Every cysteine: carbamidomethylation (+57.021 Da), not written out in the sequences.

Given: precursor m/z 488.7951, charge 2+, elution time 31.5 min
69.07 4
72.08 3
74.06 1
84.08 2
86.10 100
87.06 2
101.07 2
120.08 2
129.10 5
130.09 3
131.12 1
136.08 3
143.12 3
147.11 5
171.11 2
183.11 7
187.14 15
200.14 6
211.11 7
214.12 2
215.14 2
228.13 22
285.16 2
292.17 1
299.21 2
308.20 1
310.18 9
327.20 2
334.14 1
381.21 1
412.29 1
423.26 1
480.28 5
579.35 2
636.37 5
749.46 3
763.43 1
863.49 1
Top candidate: INLGVGIYK, confident
PTMs: none
Elemental formula: C46H77N11O12
Monoisotopic mass: 975.5753 Da
Mass error: +0.3 ppm
Matched intensity: 83%
Species: Aliivibrio salmonicida
Order not shown by the fragments: none
What each peak is:
72.08 Imm-V
84.08 Imm-K-NH3
86.10 Imm-L/I
87.06 Imm-N
129.10 y1-H2O
130.09 y1-NH3
136.08 Imm-Y
143.12 internal LG-CO
147.11 y1
171.11 internal LG
200.14 a2
211.11 b2-NH3
214.12 internal GVG
228.13 b2
285.16 internal NLG
292.17 y2-H2O
310.18 y2
327.20 internal LGVG
381.21 b4-NH3
423.26 y3
480.28 y4
579.35 y5
636.37 y6
749.46 y7
863.49 y8

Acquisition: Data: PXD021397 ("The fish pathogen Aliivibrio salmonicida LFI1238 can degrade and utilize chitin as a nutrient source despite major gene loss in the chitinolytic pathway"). The sample derives from Aliivibrio salmonicida LFI1238. The sample: strain: LFI1238; medium: minimal medium with 1% beta-chitin as sole carbon source; time: mid-exponential phase. Proteolytic enzyme: trypsin. Fragmentation was carried out by HCD, with Q Exactive as the instrument.